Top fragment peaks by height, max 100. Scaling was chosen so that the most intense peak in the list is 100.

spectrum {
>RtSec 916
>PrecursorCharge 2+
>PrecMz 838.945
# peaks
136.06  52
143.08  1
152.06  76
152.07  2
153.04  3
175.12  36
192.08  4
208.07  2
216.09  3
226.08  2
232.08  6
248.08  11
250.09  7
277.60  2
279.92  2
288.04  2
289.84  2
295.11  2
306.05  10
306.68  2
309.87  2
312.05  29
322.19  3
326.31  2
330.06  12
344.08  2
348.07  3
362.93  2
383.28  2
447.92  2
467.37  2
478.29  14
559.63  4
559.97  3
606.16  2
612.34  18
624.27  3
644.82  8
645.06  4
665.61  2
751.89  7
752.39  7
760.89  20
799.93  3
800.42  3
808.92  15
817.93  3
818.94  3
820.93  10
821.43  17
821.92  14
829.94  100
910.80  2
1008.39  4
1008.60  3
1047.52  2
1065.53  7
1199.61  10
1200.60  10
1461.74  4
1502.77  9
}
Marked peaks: 829.94: parent-H2O^2, 175.12: y(1), 612.34: b(5), 478.29: y(3), 1199.61: b(11), 1502.77: b(13), 1065.53: y(9), 752.39: b(13)^2 M+1, 751.89: b(13)^2, 1047.52: y(9)-H2O, 383.28: b(3)
Hits: {"LIRNDQTVGSDFRR": "very likely"}
Matched intensity: 36%; Backbone bonds with an ion: 4 of 13; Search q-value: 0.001; Neutral mass: 1675.875 Da

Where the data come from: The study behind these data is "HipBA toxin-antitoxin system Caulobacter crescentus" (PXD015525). The sample was taken from Caulobacter vibrioides NA1000. Sample conditions: strain: NA1000; material: cells; genotype: wild type; time: exponential phase; medium: PYE; extract: SCX fraction, IMAC phosphopeptide enrichment. Proteins were subjected to digestion with trypsin. Measured on Q Exactive (HCD).